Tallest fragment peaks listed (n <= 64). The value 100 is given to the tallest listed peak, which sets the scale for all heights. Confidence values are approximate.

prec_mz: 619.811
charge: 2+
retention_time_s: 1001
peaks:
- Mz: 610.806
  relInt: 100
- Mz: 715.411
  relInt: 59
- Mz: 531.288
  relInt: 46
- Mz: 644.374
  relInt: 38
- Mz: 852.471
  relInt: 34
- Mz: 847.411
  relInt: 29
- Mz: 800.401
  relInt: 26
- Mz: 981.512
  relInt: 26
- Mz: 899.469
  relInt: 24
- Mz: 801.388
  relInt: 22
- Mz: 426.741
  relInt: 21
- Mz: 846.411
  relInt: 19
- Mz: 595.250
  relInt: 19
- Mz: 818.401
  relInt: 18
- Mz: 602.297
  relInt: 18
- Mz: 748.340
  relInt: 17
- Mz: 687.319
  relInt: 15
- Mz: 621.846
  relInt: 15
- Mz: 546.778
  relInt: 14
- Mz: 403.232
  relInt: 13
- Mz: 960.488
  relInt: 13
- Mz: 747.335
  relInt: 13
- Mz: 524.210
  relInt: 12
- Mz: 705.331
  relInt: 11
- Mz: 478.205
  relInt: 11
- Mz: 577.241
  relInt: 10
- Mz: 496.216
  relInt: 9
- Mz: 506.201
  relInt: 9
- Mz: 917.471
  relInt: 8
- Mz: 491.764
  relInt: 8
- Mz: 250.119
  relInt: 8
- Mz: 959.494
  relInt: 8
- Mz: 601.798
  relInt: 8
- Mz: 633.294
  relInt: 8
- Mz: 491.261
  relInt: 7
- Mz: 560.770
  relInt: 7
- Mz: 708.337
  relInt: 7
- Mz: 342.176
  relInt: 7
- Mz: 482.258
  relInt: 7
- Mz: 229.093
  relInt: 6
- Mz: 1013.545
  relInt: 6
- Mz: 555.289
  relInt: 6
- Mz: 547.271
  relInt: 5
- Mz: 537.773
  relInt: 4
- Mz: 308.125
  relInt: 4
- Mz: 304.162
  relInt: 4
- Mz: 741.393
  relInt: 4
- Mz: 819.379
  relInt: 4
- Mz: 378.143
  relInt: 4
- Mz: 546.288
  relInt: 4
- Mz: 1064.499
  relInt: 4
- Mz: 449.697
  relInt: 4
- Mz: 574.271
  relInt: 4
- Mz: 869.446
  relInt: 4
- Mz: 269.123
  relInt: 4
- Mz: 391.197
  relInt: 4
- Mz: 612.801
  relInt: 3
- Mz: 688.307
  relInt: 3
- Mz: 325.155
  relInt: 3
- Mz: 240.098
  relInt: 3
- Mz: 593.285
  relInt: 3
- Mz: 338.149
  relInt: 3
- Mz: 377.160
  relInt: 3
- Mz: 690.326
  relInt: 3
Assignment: EQEHALQVER
How sure: 50%
Not ruled out: EQEHAIQVER (prob. 50%)
Mass alone cannot separate the I and L versions.
Measured neutral mass: 1237.607 Da
Peak assignments (first sequence): 610.806 precursor-H2O(2+), 715.411 y6, 531.288 y4, 644.374 y5, 852.471 y7, 981.512 y8, 426.741 y7(2+), 595.250 b5, 546.778 y9-NH3(2+), 403.232 y3, 524.210 b4, 577.241 b5-H2O, 496.216 a4, 506.201 b4-H2O, 491.764 y8(2+) isotope, 491.261 y8(2+), 708.337 b6, 482.258 y8-H2O(2+), 555.289 y9(2+), 304.162 y2, 546.288 y9-H2O(2+), 1064.499 b9, 240.098 b2-H2O, 338.149 int. EHA, 690.326 b6-H2O

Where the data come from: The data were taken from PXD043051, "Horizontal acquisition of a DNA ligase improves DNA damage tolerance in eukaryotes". The sample comes from Adineta vaga. Sample conditions: material: whole animal soluble protein extract. Enzyme used for proteolysis: trypsin. Source instrument: timsTOF Pro.